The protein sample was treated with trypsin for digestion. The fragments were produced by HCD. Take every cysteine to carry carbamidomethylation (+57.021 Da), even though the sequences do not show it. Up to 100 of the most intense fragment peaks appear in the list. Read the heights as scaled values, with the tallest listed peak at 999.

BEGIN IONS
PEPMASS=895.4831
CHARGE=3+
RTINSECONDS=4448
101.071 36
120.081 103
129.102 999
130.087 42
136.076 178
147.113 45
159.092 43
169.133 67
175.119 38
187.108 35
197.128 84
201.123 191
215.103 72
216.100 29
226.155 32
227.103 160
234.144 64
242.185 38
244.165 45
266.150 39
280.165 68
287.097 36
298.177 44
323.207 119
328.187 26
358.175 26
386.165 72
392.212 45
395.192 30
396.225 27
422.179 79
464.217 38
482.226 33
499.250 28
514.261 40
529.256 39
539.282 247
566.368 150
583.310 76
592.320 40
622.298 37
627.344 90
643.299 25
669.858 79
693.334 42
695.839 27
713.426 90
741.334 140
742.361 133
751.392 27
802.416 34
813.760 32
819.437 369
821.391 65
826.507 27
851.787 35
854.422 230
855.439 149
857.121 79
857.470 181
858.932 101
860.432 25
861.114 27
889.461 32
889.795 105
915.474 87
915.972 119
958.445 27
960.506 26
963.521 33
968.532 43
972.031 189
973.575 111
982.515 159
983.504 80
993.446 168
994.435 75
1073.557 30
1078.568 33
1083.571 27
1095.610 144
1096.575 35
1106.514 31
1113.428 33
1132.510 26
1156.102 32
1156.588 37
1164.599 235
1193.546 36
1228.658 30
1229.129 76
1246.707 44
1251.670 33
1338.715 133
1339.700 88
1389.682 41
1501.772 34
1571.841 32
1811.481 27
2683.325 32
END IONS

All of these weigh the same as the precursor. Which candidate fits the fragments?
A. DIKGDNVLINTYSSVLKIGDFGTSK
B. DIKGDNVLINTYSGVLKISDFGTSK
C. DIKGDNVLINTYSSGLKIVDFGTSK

The answer is B, DIKGDNVLINTYSGVLKISDFGTSK. Matches among the b and y ions: 21 for A, 25 for B and 21 for C.

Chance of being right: 0.99
Fragment annotation:
ion	m/z
F immonium	120.081
y1-H2O	129.102
y1-NH3	130.087
Y immonium	136.076
y1	147.113
y3-H2O^2+	159.092
a2	201.123
y2	234.144
internal GDN	287.097
internal GDNV	386.165
y4	392.212
b4-H2O	396.225
b5	529.256
y5	539.282
b11-H2O^2+	583.310
b11^2+	592.320
b6	643.299
y13^2+	669.858
y7	741.334
b7	742.361
y14^2+	751.392
y23^3+	819.437
y8	854.422
b8	855.439
y24^3+	857.121
y16^2+	858.932
parent-H2O^3+	889.461
parent-NH3^3+	889.795
y17^2+	915.474
y17^2+ isotope	915.972
b18-H2O^2+	963.521
b9	968.532
y18^2+	972.031
y9	982.515
b20^2+	1073.557
y20^2+	1078.568
y10	1095.610
y22-NH3^2+	1156.102
y22^2+	1164.599
y23^2+	1228.658
y12	1251.670
y13	1338.715
y14	1501.772